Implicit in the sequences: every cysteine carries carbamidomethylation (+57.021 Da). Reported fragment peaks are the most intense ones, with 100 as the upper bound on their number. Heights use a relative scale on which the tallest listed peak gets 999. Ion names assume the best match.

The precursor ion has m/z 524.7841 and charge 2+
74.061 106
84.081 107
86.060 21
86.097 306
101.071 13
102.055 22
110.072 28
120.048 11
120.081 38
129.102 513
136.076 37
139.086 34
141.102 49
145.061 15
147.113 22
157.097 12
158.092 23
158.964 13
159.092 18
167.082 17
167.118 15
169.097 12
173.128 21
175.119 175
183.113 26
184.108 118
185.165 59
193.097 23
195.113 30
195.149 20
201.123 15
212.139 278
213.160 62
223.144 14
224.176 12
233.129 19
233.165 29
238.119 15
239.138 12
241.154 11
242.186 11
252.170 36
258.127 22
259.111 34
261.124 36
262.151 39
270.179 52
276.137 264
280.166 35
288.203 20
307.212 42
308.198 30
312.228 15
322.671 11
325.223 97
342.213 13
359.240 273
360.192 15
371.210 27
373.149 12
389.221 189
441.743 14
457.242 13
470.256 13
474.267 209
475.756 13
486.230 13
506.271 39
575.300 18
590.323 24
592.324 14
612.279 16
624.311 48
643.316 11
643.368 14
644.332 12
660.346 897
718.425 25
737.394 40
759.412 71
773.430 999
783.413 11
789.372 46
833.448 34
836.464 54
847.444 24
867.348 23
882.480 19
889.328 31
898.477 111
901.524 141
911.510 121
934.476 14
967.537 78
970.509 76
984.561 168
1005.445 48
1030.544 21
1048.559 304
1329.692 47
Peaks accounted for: 175.119 y1+ +R, 288.203 y2+ +L, 359.240 y3+ +A, 474.267 y4+ +D, 660.346 y5+ +W, 773.430 y6+ +L, 901.524 y7+ +K, 276.137 b2+ +M[+15.9949]K, 389.221 b3+ +L, 575.300 b4+ +W, 158.092 y1-NH3+, 342.213 y3-NH3+, 457.242 y4-NH3+, 643.316 y5-NH3+, 212.139 b2-CH4SO+, 258.127 b2-H2O+, 259.111 b2-NH3+, 325.223 b3-CH4SO+, 371.210 b3-H2O+, 120.048 a1+, 1048.559 precursor+, 242.186 internal-KL, 373.149 internal-WDA, 84.081 K-NH3 immonium, 86.097 L/I immonium, 159.092 W immonium
Candidate peptides: {"M[+15.9949]KLWDALR": "near certain"}
Modifications: oxidation on M1; Calculated mass: 1047.5535 Da; Precursor mass error: +0.1 ppm; Precursor neutral mass: 1047.554 Da; Residues whose order the peaks leave open: none

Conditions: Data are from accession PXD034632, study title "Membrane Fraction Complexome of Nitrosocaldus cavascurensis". Sample from Candidatus Nitrosocaldus cavascurensis. Recorded for this sample: material: cell membrane fraction; medium: freshwater medium with 1 mM ammonium chloride and 1 mM pyruvate; setting: bioreactor batch culture at 68 °C, pH 7.0; extract: n-dodecyl-beta-D-maltoside solubilized membrane proteins, blue-native PAGE gel bands. Protein cleavage by trypsin. These spectra were measured on Q Exactive HF. The peak lists were processed by MaxQuant, which moves fragments of known charge to their 1+ m/z.